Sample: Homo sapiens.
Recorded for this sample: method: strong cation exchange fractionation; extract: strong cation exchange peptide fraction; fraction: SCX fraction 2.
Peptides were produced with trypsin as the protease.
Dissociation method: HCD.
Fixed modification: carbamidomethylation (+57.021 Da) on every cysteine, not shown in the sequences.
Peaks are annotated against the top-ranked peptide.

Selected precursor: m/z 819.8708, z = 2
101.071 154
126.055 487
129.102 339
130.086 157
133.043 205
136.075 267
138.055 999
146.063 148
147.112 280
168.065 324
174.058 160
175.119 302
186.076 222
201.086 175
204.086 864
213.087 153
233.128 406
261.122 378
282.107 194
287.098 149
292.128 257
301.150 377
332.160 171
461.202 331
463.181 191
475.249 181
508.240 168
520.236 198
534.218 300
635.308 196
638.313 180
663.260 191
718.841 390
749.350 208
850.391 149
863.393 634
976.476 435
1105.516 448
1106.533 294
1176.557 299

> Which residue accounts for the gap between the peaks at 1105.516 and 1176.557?
Spacing 71.041 -> alanine (A), residue mass 71.037.

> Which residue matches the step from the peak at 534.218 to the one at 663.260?
The interval measures 129.042 and matches glutamate (E), residue mass 129.043.

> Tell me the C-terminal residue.
R (arginine).

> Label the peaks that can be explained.
| m/z | ion |
|---|---|
| 175.119 | y1 +R |
| 635.308 | y6 |
| 749.350 | y7 +N |
| 863.393 | y8 +N |
| 976.476 | y9 +I |
| 1105.516 | y10 +E |
| 1176.557 | y11 +A |
| 718.841 | y13(2+) +PY |
| 463.181 | b4 |
| 534.218 | b5 +A |
| 663.260 | b6 +E |
| 282.107 | b3-H2O |
| 332.160 | internal-PYA |
| 461.202 | internal-PYAE |
| 136.075 | immonium Y |

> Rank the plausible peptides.
DSPYAEINNSTSANR
ID confidence: 99%

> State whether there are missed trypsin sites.
Zero missed sites.

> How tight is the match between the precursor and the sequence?
From the calculated m/z, 819.8713, an error of -0.7 ppm follows.